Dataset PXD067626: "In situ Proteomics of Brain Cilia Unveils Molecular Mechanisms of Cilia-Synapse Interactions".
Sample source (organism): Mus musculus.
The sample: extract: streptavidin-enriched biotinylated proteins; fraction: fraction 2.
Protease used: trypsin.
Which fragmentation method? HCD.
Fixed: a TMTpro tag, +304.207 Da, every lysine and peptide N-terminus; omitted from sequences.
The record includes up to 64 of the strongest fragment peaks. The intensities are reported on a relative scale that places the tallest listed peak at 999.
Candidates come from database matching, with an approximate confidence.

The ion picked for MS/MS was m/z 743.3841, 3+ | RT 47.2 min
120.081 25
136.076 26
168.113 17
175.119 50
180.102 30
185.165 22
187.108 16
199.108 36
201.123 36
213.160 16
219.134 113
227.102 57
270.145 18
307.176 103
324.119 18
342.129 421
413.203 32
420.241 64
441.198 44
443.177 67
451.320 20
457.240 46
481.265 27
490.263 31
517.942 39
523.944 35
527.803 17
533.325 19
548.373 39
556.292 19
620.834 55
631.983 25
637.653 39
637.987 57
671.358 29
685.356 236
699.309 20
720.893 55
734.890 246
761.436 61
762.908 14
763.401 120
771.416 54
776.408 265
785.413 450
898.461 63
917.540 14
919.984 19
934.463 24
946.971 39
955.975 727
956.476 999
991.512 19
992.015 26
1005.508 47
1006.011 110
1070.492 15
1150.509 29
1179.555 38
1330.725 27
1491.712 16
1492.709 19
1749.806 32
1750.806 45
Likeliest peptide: DLIDRHGEEVTPEDVLS
ID confidence: 0.99
Precursor mass error: +0.5 ppm | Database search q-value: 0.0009 | Measured neutral mass: 2227.130 Da | Specificity: one end was not made by the enzyme | Order taken from the database: I3-D4, G7-E8, P12-E13, L16-S17
Assignments:
120.081 25 ?
136.076 26 ?
168.113 17 ?
175.119 50 ?
180.102 30 ?
185.165 22 internal VL-CO
187.108 16 ?
199.108 36 internal TP
201.123 36 y2-H2O
213.160 16 internal VL
219.134 113 y2
227.102 57 internal PE
270.145 18 ?
307.176 103 ?
324.119 18 internal PED-H2O
342.129 421 internal PED
413.203 32 ?
420.241 64 b1
441.198 44 internal PEDV
443.177 67 internal TPED
451.320 20 ?
457.240 46 ?
481.265 27 ?
490.263 31 ?
517.942 39 ?
523.944 35 ?
527.803 17 b6^2+
533.325 19 b2
548.373 39 ?
556.292 19 ?
620.834 55 b8^2+
631.983 25 ?
637.653 39 ?
637.987 57 ?
671.358 29 ?
685.356 236 b9^2+
699.309 20 ?
720.893 55 ?
734.890 246 b10^2+
761.436 61 b4
762.908 14 ?
763.401 120 ?
771.416 54 ?
776.408 265 b11-H2O^2+
785.413 450 b11^2+
898.461 63 b13^2+
917.540 14 b5
919.984 19 ?
934.463 24 ?
946.971 39 b14-H2O^2+
955.975 727 b14^2+
956.476 999 b14^2+ 13C
991.512 19 ?
992.015 26 ?
1005.508 47 b15^2+
1006.011 110 b15^2+ 13C
1070.492 15 ?
1150.509 29 ?
1179.555 38 ?
1330.725 27 ?
1491.712 16 ?
1492.709 19 ?
1749.806 32 ?
1750.806 45 ?